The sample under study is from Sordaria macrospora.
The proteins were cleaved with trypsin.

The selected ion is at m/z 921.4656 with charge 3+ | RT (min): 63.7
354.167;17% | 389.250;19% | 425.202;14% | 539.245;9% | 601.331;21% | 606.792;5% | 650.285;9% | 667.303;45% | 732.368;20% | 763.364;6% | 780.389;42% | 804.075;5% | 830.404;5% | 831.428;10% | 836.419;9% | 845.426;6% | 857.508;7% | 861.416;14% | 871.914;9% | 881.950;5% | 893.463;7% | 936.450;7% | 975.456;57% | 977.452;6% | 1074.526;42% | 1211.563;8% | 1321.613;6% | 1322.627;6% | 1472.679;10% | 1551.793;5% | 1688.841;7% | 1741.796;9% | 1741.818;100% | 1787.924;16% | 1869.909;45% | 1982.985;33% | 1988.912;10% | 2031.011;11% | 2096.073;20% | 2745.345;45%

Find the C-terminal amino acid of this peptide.
Arginine (R).

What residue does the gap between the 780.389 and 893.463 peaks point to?
Difference 113.074, in line with leucine or isoleucine (L/I) (residue mass 113.084).

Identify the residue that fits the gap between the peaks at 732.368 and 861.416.
A difference of 129.048 is observed; it matches glutamate (E), residue mass 129.043.

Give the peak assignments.
389.250 = y3, 601.331 = y5, 732.368 = y6, 861.416 = y7, 975.456 = y8, 1074.526 = y9, 1472.679 = y13, 1741.818 = y16, 1869.909 = y17, 1982.985 = y18, 2096.073 = y19, 354.167 = b3, 425.202 = b4, 539.245 = b5, 667.303 = b6, 780.389 = b7, 893.463 = b8, 1551.793 = b15, 1688.841 = b16, 1787.924 = b17, 2031.011 = b19, 650.285 = b6-NH3, 763.364 = b7-NH3, 836.419 = b16-NH3(2+)

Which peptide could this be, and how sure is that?
1) [Gln->pyro-Glu]-QELANQLLKPTASSSHVNEMPDLTR | 0.99

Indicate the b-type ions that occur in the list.
b3, b4, b5, b6, b7, b8, b15, b16, b17 and b19.

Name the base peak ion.
Identity of m/z 1741.818: y16 - the last 16 residues (PTASSSHVNEMPDLTR), charge 1+.

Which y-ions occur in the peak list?
y3, y5, y6, y7, y8, y9, y13, y16, y17, y18 and y19.